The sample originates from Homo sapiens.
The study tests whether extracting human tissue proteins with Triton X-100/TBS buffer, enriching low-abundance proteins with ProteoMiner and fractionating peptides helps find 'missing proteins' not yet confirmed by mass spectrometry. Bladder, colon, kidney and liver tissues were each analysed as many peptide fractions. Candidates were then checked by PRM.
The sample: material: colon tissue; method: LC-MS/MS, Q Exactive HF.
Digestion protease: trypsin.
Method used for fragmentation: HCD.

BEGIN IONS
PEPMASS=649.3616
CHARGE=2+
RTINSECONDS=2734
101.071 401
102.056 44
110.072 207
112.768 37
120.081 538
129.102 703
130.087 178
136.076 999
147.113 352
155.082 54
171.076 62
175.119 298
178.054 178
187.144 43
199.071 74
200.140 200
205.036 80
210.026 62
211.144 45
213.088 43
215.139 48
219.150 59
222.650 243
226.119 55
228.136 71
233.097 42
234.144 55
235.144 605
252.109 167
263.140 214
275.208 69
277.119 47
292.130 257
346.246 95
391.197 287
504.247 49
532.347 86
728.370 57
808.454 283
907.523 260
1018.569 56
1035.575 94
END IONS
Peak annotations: 101.07 immonium Q | 102.06 immonium E | 120.08 immonium F | 129.10 y1-H2O | 130.09 y1-NH3 | 136.08 immonium Y | 147.11 y1 | 200.14 internal AK | 228.14 internal QV | 235.14 a2 | 263.14 b2 | 275.21 y2 | 277.12 internal FE | 292.13 internal YQ | 346.25 y3 | 391.20 b3 | 504.25 internal QVFE | 532.35 y5 | 808.45 y7 | 907.52 y8 | 1018.57 y9-NH3 | 1035.58 y9
Proposed sequence: VYQVFESVAKK
Conf.: confident
Other contenders: nothing close
Modifications: none
Formula: C61H96N14O17
Calculated monoisotopic mass: 1296.7078 Da
Precursor error: +0.7 ppm
Intensity explained: 75%
Cleavages seen: 7 of 10
Species: Homo sapiens